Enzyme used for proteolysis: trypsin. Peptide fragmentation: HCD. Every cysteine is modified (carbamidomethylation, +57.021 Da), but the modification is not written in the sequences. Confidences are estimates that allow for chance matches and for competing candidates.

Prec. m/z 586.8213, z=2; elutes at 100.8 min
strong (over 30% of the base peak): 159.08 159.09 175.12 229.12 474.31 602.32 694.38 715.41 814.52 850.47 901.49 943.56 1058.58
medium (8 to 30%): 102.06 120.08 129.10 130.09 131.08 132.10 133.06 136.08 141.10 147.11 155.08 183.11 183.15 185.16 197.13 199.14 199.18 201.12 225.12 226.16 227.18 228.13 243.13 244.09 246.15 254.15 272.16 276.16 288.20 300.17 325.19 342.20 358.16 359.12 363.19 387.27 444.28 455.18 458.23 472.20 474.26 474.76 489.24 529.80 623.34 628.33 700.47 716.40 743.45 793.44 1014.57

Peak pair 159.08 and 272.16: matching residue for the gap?
The spacing of 113.08 matches leucine or isoleucine (L/I), whose residue mass is 113.08.

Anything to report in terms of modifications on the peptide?
Negative.

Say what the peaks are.
y1 at 175.12, y2 at 246.15, y4 at 489.24, y5 at 602.32, y6 at 715.41, y7 at 901.49, y8 at 1014.57, b2 at 159.08, b3 at 272.16, b4 at 458.23, b3-H2O at 254.15, a2 at 131.08, Imm-E at 102.06, Imm-W at 159.09

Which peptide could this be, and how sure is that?
SALWLLNEAR - very strong, 99%

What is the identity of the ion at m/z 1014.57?
m/z 1014.57 is labelled y8, which refers to the last 8 residues (LWLLNEAR), charge 1+.

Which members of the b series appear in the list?
b2, b3 and b4.

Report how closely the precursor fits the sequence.
The calculated m/z equals 586.8248; accordingly, the error equals -5.9 ppm.

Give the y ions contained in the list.
y1, y2, y4, y5, y6, y7 and y8.